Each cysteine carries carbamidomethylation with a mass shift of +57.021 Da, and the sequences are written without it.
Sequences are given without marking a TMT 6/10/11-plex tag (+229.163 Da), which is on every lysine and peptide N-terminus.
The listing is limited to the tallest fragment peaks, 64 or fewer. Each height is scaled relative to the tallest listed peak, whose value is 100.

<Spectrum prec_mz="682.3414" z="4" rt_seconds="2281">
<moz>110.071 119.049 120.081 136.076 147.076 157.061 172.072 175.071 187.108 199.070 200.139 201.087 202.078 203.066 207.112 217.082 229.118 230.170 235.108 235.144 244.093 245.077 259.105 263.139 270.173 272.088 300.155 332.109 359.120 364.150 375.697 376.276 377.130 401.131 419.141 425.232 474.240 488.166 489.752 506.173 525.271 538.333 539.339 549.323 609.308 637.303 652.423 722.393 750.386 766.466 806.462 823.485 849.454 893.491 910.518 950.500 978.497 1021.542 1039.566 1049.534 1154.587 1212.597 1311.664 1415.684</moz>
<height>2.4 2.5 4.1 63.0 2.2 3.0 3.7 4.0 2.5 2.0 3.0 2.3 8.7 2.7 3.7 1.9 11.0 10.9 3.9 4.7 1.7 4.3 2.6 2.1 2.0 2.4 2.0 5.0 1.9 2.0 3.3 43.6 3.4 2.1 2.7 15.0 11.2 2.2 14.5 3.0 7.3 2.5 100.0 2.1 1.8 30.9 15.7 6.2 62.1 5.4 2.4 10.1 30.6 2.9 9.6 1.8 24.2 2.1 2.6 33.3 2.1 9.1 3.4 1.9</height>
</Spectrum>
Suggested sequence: EDYIVEAYVSSSDESGNIYK - 99%
Molecular formula: C115[13C]8H186N24[15N]2O43 | Calculated monoisotopic mass: 2725.3376 Da | Precursor error: -0.4 ppm | Cleavages seen: 16 of 19 | Protein: DUF5689 domain-containing protein (EU348_17615, A0A411DR90) | Stretches of unproven order: E1-D2
Peak assignments:
ion	m/z
Y immonium	136.08
internal SS-CO	147.08
internal SS-H2O	157.06
internal GN	172.07
internal SS	175.07
internal VS	187.11
internal ES-H2O	199.07
internal EA	201.09
internal SD	203.07
internal AY-CO	207.11
internal ES	217.08
internal VE	229.12
intact tag	230.17
internal AY	235.11
internal YV-CO	235.14
internal DE	245.08
internal SGN	259.11
internal YV	263.14
y(2)++	270.17
internal VEA	300.16
internal SDE	332.11
internal EAY	364.15
y(1)	376.28
internal SSSD	377.13
internal SSDE	419.14
b(2)	474.24
y(2)	539.34
a(3)	609.31
b(3)	637.30
y(3)	652.42
a(4)	722.39
b(4)	750.39
y(4)	766.47
y(5)-NH3	806.46
y(5)	823.49
b(5)	849.45
y(6)-NH3	893.49
y(6)	910.52
a(6)	950.50
b(6)	978.50
y(7)-H2O	1021.54
y(7)	1039.57
b(7)	1049.53
y(8)	1154.59
b(8)	1212.60
b(9)	1311.66
y(11)	1415.68

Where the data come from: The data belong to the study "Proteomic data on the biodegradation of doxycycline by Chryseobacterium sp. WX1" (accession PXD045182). The specimen is from Chryseobacterium sp. P567. Sample conditions: strain: WX1; material: cells; time: 24 h; medium: doxycycline degradation medium. The enzyme used for digestion was trypsin. The peptide ions were fragmented by HCD; the mass spectrometer was Orbitrap Exploris 480.